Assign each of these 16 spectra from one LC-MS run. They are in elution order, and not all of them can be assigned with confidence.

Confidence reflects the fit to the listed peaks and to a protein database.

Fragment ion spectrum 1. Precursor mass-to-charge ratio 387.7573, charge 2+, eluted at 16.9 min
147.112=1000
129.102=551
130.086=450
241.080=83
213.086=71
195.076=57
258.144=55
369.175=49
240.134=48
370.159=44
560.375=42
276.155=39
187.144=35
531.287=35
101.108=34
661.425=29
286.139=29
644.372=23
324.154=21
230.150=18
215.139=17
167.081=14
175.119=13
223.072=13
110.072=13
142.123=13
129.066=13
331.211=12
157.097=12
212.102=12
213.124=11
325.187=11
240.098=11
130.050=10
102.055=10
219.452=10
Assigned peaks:
- imm K, 101.108
- y1-H2O, 129.102
- y1-NH3, 130.086
- y1, 147.112
- a2, 187.144
- b2, 215.139
- internal TK, 230.150
- y6++, 331.211
- y5, 560.375
- y6, 661.425
Assignment: LTALTKK
Certainty: fairly high, 85%

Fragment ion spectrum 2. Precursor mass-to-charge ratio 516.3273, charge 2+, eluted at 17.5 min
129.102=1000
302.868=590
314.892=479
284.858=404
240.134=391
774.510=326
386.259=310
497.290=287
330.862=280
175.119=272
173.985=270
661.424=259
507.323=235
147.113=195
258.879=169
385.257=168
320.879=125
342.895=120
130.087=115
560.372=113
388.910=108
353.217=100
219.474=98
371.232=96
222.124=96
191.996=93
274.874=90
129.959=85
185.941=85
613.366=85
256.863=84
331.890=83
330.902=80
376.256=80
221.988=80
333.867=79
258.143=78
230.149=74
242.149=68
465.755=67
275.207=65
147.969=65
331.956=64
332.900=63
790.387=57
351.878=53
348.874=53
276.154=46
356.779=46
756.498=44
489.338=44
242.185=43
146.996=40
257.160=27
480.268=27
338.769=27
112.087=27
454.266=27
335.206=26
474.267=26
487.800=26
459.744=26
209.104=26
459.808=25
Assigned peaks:
- y1-H2O, 129.102
- y1-NH3, 130.087
- y1, 147.113
- a2, 230.149
- b2-H2O, 240.134
- b2, 258.143
- y2, 275.207
- b3-H2O, 353.217
- b3, 371.232
- y3, 376.256
- b4-H2O, 454.266
- y4, 489.338
- parent-H2O++, 507.323
- y5, 560.372
- y6, 661.424
- y7-H2O, 756.498
- y7, 774.510
Assignment: EKLTALTKK
Certainty: high, 99%

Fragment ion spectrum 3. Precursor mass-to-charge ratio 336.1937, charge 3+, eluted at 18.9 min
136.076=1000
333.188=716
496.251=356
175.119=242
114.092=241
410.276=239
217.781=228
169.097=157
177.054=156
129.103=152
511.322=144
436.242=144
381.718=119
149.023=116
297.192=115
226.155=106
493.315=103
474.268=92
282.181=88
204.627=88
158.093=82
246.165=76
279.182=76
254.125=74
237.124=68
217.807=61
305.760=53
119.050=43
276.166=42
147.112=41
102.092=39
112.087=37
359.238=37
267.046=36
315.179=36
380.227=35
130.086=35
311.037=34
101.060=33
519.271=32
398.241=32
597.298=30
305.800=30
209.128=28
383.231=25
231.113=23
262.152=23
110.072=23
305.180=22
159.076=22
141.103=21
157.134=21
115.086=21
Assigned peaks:
- imm R-NH3, 112.087
- imm Y, 136.076
- internal PA-CO, 141.103
- y1-NH3, 158.093
- internal GT, 159.076
- internal PA, 169.097
- y1, 175.119
- b2-NH3, 209.128
- b2, 226.155
- y2, 276.166
- b3-H2O, 279.182
- internal PAI, 282.181
- b3, 297.192
- y3-H2O, 315.179
- y3, 333.188
- internal PAIT, 383.231
- b4, 410.276
- b5-H2O, 493.315
- y4, 496.251
- b5, 511.322
- y5, 597.298
Assignment: KPAITYGTR
Certainty: high, 99%

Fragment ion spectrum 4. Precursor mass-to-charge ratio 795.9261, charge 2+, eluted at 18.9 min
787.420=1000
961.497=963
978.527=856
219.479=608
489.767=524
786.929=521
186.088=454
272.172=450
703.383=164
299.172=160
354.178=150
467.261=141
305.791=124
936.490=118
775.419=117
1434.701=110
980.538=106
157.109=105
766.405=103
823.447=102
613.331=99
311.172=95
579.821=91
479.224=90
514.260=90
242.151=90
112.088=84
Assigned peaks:
- imm R-NH3, 112.088
- y1-H2O, 157.109
- b2, 186.088
- internal LQ, 242.151
- y2, 272.172
- b3, 299.172
- y9++, 489.767
- b5, 514.260
- b6, 613.331
- y13++, 703.383
- parent-H2O++, 786.929
- parent-NH3++, 787.420
- y9-NH3, 961.497
- y9, 978.527
Assignment: ANLQSVPHASASRPR
Certainty: fairly high, 90%

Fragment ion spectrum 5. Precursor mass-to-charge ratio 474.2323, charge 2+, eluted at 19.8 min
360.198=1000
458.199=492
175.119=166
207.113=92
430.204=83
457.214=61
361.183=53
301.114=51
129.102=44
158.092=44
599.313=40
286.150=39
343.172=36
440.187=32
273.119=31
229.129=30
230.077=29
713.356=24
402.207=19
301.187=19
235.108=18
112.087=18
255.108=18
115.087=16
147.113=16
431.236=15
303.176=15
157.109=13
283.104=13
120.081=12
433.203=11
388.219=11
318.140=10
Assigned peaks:
- imm F, 120.081
- y1-H2O, 129.102
- y1, 147.113
- a2, 207.113
- b2, 235.108
- y3, 301.187
- y4, 388.219
- y6, 599.313
- y7, 713.356
Assignment: SFNPNSPGK
Certainty: fairly high, 90%

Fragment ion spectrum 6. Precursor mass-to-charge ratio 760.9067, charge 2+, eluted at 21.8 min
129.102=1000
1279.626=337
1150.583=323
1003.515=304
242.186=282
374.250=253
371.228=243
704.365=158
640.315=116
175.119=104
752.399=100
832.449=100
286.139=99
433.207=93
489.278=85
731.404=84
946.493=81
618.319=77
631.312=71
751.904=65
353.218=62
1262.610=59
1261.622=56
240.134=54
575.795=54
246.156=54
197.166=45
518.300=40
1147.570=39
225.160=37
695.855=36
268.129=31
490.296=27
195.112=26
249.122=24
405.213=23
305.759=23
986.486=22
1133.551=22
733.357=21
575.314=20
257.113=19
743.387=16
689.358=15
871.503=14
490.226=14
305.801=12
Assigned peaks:
- y1, 175.119
- b2-NH3, 225.160
- b2, 242.186
- y2, 246.156
- b3-H2O, 353.218
- b3, 371.228
- y3, 374.250
- internal KEF, 405.213
- y4, 489.278
- b4, 518.300
- b5, 575.314
- y10++, 575.795
- y5, 618.319
- y11-H2O++, 631.312
- y11++, 640.315
- b6, 689.358
- y12-NH3++, 695.855
- y12++, 704.365
- y6, 731.404
- parent-H2O++, 751.904
- parent-NH3++, 752.399
- y7, 832.449
- y8, 946.493
- y9-NH3, 986.486
- y9, 1003.515
- y10-NH3, 1133.551
- b10, 1147.570
- y10, 1150.583
- y11-H2O, 1261.622
- y11-NH3, 1262.610
- y11, 1279.626
Assignment: LKEFGNTLEDKAR
Certainty: high, 99%

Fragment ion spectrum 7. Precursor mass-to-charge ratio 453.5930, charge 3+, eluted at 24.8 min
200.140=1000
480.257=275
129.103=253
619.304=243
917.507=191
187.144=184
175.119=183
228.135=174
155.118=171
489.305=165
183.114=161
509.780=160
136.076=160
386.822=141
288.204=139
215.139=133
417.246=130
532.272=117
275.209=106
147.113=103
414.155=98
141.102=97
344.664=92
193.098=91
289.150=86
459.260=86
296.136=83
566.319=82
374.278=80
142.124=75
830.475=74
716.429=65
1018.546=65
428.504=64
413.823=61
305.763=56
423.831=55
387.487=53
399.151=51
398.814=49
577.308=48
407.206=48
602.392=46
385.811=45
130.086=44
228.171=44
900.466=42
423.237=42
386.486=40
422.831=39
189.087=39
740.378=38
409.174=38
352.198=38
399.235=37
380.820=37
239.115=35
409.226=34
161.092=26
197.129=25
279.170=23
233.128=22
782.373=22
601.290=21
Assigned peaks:
- y1-H2O, 129.103
- y1-NH3, 130.086
- y1, 147.113
- a2, 200.140
- b2, 228.135
- y2, 275.209
- y3, 374.278
- y8++, 459.260
- y4, 489.305
- y9++, 509.780
- y10++, 566.319
- y5, 602.392
- y6, 716.429
- y7, 830.475
- y8-NH3, 900.466
- y8, 917.507
- y9, 1018.546
Assignment: NILTSNNIDVKK
Certainty: high, 99%

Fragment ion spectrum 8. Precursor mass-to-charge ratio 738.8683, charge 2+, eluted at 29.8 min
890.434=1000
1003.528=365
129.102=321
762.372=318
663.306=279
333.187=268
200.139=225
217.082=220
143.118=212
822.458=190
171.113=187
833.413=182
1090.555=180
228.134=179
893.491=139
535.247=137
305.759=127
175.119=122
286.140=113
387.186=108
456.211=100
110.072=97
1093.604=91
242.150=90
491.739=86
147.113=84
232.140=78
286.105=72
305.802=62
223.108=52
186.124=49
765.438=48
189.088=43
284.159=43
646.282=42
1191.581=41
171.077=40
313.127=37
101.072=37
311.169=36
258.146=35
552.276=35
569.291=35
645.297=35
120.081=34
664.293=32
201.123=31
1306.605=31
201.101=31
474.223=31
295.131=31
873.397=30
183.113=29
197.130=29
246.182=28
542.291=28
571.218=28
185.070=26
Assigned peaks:
- imm Q, 101.072
- a2, 143.118
- internal TS-H2O, 171.077
- b2, 171.113
- y1, 175.119
- internal SL-H2O, 183.113
- internal TS, 189.088
- internal VQ-CO, 200.139
- internal SL, 201.123
- internal DT, 217.082
- internal VQ, 228.134
- y2, 232.140
- internal LGA, 242.150
- a3, 258.146
- b3, 286.140
- y3, 333.187
- b4, 387.186
- b5-H2O, 456.211
- b5, 474.223
- y5, 535.247
- b6-H2O, 569.291
- y6-H2O, 645.297
- y6-NH3, 646.282
- y6, 663.306
- y7, 762.372
- y8, 833.413
- y9-NH3, 873.397
- y9, 890.434
- y10, 1003.528
- y11, 1090.555
- y12, 1191.581
- y13, 1306.605
Assignment: GLDTSLGAVQSDTGR
Certainty: high, 99%

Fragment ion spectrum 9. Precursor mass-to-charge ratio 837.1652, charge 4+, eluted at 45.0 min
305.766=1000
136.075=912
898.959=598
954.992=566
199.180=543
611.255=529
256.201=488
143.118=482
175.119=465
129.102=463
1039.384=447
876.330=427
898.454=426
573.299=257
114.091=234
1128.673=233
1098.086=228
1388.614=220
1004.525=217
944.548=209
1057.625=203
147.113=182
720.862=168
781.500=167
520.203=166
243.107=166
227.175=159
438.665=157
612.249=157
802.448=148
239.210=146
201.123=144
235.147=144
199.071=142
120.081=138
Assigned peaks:
- imm Y, 136.075
- y1, 175.119
- internal LS, 201.123
- internal NQ, 243.107
- b7++, 438.665
- b8++, 520.203
- y5, 573.299
- b10-H2O++, 611.255
- y12++, 720.862
- y7, 802.448
- b7, 876.330
- y15++, 898.454
- y15++ M+1, 898.959
- y16++, 954.992
- y17++, 1004.525
- b8, 1039.384
Assignment: RM[Oxidation]PC[Carbamidomethyl]AEDYLSVVLNQLC[Carbamidomethyl]VLHEKTPVSDR
Certainty: fairly high, 90%

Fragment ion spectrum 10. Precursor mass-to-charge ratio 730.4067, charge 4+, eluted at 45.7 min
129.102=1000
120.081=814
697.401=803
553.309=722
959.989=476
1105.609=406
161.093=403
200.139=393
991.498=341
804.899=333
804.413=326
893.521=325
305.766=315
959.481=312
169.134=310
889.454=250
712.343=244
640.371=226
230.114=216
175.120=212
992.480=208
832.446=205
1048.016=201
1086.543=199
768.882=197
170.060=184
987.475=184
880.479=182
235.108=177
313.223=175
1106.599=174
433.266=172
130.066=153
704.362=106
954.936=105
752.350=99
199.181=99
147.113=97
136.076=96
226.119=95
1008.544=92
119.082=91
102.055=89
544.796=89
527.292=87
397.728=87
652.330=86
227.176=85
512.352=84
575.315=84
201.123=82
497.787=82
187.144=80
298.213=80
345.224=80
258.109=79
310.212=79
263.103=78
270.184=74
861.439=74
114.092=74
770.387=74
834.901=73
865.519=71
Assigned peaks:
- imm F, 120.081
- imm Y, 136.076
- y1, 175.120
- b2, 200.139
- internal LIA, 298.213
- b3, 313.223
- y11++, 712.343
- y12++, 768.882
- y20+++, 770.387
- y13++, 804.413
- y15++, 889.454
- y17-CH4SO++, 959.481
- y17-CH4SO++ M+1, 959.989
- y17++, 991.498
- y18++, 1048.016
Assignment: AKLIALTLLGM[Oxidation]GLALFRNHQSSYQTR
Certainty: fairly high, 90%

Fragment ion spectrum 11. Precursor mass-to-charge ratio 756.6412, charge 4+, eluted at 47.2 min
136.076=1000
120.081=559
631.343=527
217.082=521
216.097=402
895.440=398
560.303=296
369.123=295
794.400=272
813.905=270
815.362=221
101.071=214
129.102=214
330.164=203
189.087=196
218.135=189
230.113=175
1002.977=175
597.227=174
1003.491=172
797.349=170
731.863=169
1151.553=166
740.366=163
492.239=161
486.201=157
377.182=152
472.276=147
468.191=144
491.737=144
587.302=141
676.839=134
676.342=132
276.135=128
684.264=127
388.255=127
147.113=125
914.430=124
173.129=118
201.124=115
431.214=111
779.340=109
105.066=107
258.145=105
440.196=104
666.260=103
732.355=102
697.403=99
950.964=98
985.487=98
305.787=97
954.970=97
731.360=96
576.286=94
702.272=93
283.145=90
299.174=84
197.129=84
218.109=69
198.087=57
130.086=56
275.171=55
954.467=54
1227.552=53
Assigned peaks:
- imm Q, 101.071
- imm F, 120.081
- y1-H2O, 129.102
- y1-NH3, 130.086
- imm Y, 136.076
- y1, 147.113
- a2, 189.087
- internal NT-H2O, 198.087
- internal NT, 216.097
- b2, 217.082
- internal TQ, 230.113
- y2-NH3, 258.145
- y2, 275.171
- internal FQ, 276.135
- b3, 330.164
- y3, 388.255
- b4, 431.214
- y5, 560.303
- y6, 631.343
- y7, 794.400
- y8, 895.440
- y17-H2O++, 954.467
- y17-NH3++, 954.970
- b9, 985.487
Assignment: SELTQQLNALFQDKLGEVNTYAGDLQK
Certainty: fairly high, 90%

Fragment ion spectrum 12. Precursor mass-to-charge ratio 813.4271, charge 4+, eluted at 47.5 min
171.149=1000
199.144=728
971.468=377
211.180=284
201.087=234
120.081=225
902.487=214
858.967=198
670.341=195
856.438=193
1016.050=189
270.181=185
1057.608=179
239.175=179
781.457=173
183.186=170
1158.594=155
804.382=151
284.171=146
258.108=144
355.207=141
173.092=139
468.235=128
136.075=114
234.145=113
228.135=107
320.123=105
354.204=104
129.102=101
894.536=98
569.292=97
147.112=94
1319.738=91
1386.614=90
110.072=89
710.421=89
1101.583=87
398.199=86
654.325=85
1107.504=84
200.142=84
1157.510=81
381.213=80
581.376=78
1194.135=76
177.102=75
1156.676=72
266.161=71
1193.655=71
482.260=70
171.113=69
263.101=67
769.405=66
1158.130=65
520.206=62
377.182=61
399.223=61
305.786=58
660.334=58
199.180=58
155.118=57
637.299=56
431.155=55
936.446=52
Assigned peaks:
- imm H, 110.072
- imm F, 120.081
- y1-H2O, 129.102
- imm Y, 136.075
- y1, 147.112
- internal VA, 171.113
- a2, 171.149
- internal AE-CO, 173.092
- b2, 199.144
- internal AE, 201.087
- internal IN, 228.135
- internal AEG, 258.108
- internal FD, 263.101
- y2-H2O, 266.161
- b3, 270.181
- y2, 284.171
- internal GFD, 320.123
- y3, 355.207
- b4-H2O, 381.213
- b4, 399.223
- y5, 581.376
- internal PDGKYV, 660.334
- y6, 710.421
- y7, 781.457
- y15++, 858.967
- y8, 894.536
- y16++, 902.487
- b9, 936.446
- y18++, 1016.050
- y9, 1057.608
- b11, 1107.504
- y10, 1156.676
- y21++, 1158.130
- y22++, 1193.655
- y11, 1319.738
Assignment: VVAEGFDFANGINISPDGKYVYIAELLAHK
Certainty: high, 99%

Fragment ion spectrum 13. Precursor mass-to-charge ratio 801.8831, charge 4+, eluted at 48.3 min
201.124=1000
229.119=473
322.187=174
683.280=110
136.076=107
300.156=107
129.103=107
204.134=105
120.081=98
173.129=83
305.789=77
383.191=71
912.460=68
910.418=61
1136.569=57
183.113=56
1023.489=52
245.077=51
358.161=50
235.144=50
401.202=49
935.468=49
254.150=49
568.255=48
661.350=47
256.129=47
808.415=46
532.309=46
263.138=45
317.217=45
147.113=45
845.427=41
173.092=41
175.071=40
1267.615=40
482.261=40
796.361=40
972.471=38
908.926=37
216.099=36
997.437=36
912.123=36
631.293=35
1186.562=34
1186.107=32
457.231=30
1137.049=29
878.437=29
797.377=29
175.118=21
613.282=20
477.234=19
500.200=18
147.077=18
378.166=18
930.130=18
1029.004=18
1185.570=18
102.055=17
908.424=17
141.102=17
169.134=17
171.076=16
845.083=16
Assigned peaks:
- imm E, 102.055
- imm F, 120.081
- imm Y, 136.076
- a2, 147.077
- b2, 175.071
- y1, 175.118
- b3-H2O, 256.129
- y2, 322.187
- internal DEL, 358.161
- internal DPVA, 383.191
- internal VDEL, 457.231
- b5-H2O, 500.200
- y4, 568.255
- b6-H2O, 613.282
- b6, 631.293
- y5, 683.280
- y6, 796.361
- parent-H2O++++, 797.377
- y7, 910.418
- y8, 997.437
Assignment: SSVDELVGIDYSLMKDPVASTSNLDMDFR
Certainty: fairly high, 90%

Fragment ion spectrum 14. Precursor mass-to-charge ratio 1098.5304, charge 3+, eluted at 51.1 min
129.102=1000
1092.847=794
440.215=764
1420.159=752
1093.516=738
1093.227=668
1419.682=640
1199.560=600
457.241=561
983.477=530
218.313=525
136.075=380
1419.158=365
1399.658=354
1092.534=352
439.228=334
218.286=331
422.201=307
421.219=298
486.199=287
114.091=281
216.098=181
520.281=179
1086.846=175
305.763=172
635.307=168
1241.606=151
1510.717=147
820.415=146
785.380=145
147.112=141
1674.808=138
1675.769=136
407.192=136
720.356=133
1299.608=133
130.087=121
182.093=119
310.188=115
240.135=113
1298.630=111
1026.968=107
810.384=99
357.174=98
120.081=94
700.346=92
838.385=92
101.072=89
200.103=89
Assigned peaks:
- a1, 101.072
- imm F, 120.081
- y1-H2O, 129.102
- y1-NH3, 130.087
- imm Y, 136.075
- y1, 147.112
- b2-H2O, 182.093
- b2, 200.103
- internal SQ, 216.098
- b3-H2O, 310.188
- y3, 407.192
- b4-H2O, 439.228
- b4-NH3, 440.215
- b4, 457.241
- internal EPC[Carbamidomethyl]V, 486.199
- y4, 520.281
- y5, 635.307
- y12++, 700.346
- b13-NH3++, 720.356
- b14++, 810.384
- y7, 820.415
- y8, 983.477
- y17++, 1026.968
- parent-H2O+++, 1092.534
- parent-NH3+++, 1092.847
- y10, 1199.560
- b11, 1241.606
- y11, 1298.630
- y12, 1399.658
- y24++, 1419.158
- y13-NH3, 1510.717
- y14, 1674.808
Assignment: QAKEPC[Carbamidomethyl]VESLVSQYFQTVTDYGKDLMEK
Certainty: fairly high, 90%

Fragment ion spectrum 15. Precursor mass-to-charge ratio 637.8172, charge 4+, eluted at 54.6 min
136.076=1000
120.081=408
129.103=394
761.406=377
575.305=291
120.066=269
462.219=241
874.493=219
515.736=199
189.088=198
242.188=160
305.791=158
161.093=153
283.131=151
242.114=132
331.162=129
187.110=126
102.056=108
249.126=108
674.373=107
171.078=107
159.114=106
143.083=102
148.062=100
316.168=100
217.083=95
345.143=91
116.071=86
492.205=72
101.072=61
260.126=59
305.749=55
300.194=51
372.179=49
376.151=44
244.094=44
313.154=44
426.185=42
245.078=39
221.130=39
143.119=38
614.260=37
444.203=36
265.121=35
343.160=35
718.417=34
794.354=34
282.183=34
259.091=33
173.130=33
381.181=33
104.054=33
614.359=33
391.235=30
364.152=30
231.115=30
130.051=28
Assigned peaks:
- imm Q, 101.072
- imm E, 102.056
- imm M, 104.054
- imm F, 120.081
- y1-H2O, 130.051
- imm Y, 136.076
- internal AA, 143.083
- y1, 148.062
- internal SV-CO, 159.114
- a2, 161.093
- b2-H2O, 171.078
- internal SV, 187.110
- b2, 189.088
- internal TD, 217.083
- internal FT-CO, 221.130
- internal FT-H2O, 231.115
- b3-H2O, 242.114
- internal LK, 242.188
- internal DQ, 244.094
- internal FT, 249.126
- y2-H2O, 259.091
- b3, 260.126
- internal TY, 265.121
- internal VLS-H2O, 282.183
- internal VLS, 300.194
- b4-H2O, 313.154
- b4, 331.162
- internal DQV, 343.160
- internal TDQ, 345.143
- internal FTD, 364.152
- y4, 462.219
- y5, 575.305
- y6, 674.373
- y7, 761.406
- y8, 874.493
Assignment: STAAMSTYTGIFTDQVLSVLKGEE
Certainty: fairly high, 90%

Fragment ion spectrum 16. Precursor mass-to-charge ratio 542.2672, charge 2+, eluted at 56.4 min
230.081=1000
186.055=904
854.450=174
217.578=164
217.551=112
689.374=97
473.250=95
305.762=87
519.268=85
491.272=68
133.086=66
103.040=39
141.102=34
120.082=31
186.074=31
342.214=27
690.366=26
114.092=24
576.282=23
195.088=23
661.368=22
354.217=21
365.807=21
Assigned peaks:
- b3, 230.081
- y7, 854.450
Assignment: GDGKMPPPER
Certainty: very low, 30%

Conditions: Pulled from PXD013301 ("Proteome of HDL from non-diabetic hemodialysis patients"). The sample is from Homo sapiens. Experimental condition: material: HDL from plasma; clinical group: healthy control (potential kidney donor). enzyme=trypsin. Mass spectrometer: Q Exactive.